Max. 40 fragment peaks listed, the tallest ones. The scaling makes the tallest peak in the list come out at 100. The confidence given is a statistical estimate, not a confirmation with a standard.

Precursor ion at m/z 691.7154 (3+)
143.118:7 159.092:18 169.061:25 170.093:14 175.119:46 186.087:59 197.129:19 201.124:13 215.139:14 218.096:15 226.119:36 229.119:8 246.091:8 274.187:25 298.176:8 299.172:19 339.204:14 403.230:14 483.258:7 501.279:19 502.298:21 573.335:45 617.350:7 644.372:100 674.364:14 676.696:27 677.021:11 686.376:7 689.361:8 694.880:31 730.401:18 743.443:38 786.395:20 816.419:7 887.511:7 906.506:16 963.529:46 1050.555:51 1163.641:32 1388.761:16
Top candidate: GQLTTIAPQLSGYVAAVEVR
Confidence: confident, 99%
Also possible: -
Modifications: none
Bond coverage: 15 of 19
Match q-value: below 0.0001
Taxon: Paracoccus denitrificans
Neutral mass: 2072.124 Da
Assigned peaks: 175.119 = y_1+, 274.187 = y_2+, 403.230 = y_3+, 502.298 = y_4+, 573.335 = y_5+, 644.372 = y_6+, 743.443 = y_7+, 906.506 = y_8+, 963.529 = y_9+, 1050.555 = y_10+, 1163.641 = y_11+, 1388.761 = y_13+, 694.880 = y_13++, 730.401 = y_14++, 186.087 = b_2+, 299.172 = b_3+, 169.061 = b_2-NH3+, 483.258 = b_5-H2O+, 197.129 = int LT-H2O, 201.124 = int LS, 215.139 = int LT, 226.119 = int PQ, 229.119 = int VE, 339.204 = int PQL

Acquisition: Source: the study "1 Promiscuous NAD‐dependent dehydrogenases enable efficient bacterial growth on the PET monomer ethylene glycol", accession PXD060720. Taxon: Paracoccus denitrificans SD1. Cleavage enzyme: trypsin. Fragmentation was carried out by HCD, with Orbitrap Exploris 480 as the instrument.